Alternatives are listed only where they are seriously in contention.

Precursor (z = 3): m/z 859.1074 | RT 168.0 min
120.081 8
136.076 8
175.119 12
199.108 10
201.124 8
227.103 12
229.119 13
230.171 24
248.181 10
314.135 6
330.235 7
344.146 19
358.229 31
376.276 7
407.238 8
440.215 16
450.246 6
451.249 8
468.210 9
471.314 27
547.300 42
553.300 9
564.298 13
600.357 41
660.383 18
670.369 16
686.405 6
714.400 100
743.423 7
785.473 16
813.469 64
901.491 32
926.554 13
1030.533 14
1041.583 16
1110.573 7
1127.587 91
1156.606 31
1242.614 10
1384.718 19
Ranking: {"[TMT6plex]-QLENVLDDLDPESAM[Oxidation]LPAGFR": "90%"}
Mods: a TMT 6/10/11-plex tag on the N-terminus and oxidation on M15
Matched intensity: 86%
Cleavages seen: 13 of 20
Protein match: Tropomodulin-2 (TMOD2, Q9NZR1)
Protein positions: 31-51
Species: Homo sapiens
Marked peaks: 175.119 -> y1; 450.246 -> y4; 547.300 -> y5; 660.383 -> y6; 358.229 -> b1; 471.314 -> b2; 600.357 -> b3; 714.400 -> b4; 813.469 -> b5; 926.554 -> b6; 1041.583 -> b7; 1156.606 -> b8; 1384.718 -> b10; 743.423 -> y7-64; 901.491 -> y9-64; 1030.533 -> y10-64; 1127.587 -> y11-64; 1242.614 -> y12-64; 330.235 -> a1; 686.405 -> a4; 785.473 -> a5; 199.108 -> internal PE-28; 201.124 -> internal LD-28; 227.103 -> internal PE; 229.119 -> internal LD; 314.135 -> internal PES; 344.146 -> internal LDD; 120.081 -> imm(F); 230.171 -> whole tag

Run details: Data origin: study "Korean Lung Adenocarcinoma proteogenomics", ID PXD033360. Species of origin: Homo sapiens. Digestion of the proteins employed trypsin. The fragmentation method was HCD, and the measurements were made on Q Exactive.